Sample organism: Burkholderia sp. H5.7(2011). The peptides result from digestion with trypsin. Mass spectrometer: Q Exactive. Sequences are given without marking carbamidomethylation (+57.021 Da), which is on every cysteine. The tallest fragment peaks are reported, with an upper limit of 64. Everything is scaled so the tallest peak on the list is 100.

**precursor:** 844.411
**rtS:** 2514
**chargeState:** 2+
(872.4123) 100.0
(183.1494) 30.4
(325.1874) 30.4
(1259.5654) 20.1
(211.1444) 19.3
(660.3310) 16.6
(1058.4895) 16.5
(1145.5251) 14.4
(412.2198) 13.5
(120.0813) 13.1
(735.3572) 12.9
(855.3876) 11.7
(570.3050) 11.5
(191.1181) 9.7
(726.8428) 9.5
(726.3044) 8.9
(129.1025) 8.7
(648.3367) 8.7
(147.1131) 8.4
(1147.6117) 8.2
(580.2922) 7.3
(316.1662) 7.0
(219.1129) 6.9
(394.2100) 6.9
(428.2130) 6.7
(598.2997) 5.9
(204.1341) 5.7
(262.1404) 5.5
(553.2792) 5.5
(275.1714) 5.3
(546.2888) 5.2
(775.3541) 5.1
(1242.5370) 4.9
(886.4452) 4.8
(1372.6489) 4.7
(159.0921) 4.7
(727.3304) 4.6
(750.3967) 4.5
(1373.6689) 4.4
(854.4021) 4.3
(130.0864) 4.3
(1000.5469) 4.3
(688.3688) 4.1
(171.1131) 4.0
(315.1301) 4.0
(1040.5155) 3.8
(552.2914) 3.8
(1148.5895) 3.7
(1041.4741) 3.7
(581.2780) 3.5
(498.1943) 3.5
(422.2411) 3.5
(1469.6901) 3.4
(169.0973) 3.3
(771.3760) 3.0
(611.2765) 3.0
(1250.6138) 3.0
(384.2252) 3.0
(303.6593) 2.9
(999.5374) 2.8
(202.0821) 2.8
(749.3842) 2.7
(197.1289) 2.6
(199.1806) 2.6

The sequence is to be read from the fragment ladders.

Precursor m/z = 844.411, charge = 2+, neutral mass = 1686.807 Da.

The y series is read from the C-terminus and starts from water plus a proton (19.018):
y1 147.1131: +128.0953 = K
y2 262.1404: +115.0273 = D
y 546.2888: +284.1484 = a gap that may be Q + R (this step gives no order)
y 660.3310: +114.0422 = N
y 775.3541: +115.0231 = D
y 872.4123: +97.0582 = P
y 1058.4895: +186.0772 = W
y 1145.5251: +87.0356 = S
y 1259.5654: +114.0403 = N
y 1372.6489: +113.0835 = L/I
y 1469.6901: +97.0412 = P
What remains between the final y ion and the whole peptide (MH+)? 218.12 = a gap that may be A + F (this step gives no order)

b fragments, read from the N-terminus, starting with one proton (1.007):
b2 219.1129: +218.1056 = a gap that may be A + F (this step gives no order)
b3 316.1662: +97.0533 = P

These steps get as far as [gap 218.1056]PLNSWPDN[gap 284.1484]DK, leaving the gaps open. Mass does not tell L from I, so L stands for either.

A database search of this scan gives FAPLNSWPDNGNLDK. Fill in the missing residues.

Gap 218.1056 -> FA (218.106)
Gap 284.1484 -> GNL (284.148)
Peptide mass: 1686.800 Da (calculated).

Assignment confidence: confident, 99%
Fragment matches:
120.0813  immonium F
129.1025  y1-H2O+
130.0864  y1-NH3+
147.1131  y1+
159.0921  immonium W
169.0973  int(AP)
183.1494  int(PL-CO)
191.1181  a2+
202.0821  int(NS)
211.1444  int(PL)
219.1129  b2+
262.1404  y2+
316.1662  b3+
325.1874  int(PLN)
412.2198  int(PLNS)
498.1943  int(PDNGN)
546.2888  y5+
598.2997  int(PLNSW)
611.2765  int(PDNGNL)
660.3310  y6+
726.8428  y13-NH3++
735.3572  y13++
775.3541  y7+
854.4021  y8-H2O+
855.3876  y8-NH3+
872.4123  y8+
1058.4895  y9+
1145.5251  y10+
1242.5370  y11-NH3+
1259.5654  y11+
1372.6489  y12+
1469.6901  y13+